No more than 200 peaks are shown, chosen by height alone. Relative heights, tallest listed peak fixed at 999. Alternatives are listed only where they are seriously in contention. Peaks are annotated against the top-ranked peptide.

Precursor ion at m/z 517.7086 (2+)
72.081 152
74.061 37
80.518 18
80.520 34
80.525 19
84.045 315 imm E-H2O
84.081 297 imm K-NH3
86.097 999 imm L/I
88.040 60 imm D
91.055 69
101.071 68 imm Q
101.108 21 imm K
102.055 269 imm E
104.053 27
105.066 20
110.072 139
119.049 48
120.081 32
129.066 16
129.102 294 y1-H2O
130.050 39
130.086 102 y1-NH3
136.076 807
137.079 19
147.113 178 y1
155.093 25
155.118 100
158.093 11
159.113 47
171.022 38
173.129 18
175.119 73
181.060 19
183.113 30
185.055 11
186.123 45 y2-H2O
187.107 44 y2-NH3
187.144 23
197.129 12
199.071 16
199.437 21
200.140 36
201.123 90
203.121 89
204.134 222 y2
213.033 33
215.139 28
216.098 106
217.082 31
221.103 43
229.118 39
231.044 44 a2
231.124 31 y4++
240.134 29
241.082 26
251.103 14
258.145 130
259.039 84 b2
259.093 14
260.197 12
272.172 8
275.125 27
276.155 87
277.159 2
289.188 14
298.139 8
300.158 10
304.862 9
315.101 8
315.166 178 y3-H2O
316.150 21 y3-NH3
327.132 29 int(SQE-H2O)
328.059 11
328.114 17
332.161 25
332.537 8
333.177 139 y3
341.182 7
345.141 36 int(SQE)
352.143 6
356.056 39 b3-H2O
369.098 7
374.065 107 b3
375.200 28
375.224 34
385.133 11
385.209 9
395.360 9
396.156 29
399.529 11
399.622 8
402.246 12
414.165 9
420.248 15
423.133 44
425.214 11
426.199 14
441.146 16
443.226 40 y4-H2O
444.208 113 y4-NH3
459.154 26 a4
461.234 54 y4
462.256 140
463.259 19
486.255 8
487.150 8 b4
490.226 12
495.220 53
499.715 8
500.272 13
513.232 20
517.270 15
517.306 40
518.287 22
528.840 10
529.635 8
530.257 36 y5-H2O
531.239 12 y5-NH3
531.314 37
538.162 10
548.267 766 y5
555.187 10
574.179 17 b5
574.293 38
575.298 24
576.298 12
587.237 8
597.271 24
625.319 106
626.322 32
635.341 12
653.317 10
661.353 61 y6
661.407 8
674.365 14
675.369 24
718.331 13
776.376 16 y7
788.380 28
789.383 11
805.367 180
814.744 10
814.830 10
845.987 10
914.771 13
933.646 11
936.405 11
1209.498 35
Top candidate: C(+39.99)DDLSQEGK
Assignment confidence: 75%

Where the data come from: The sample was obtained from Schistosoma mansoni. Recorded for this sample: material: esophageal fragment; time: adult, 45 days after mouse infection. Digested with trypsin.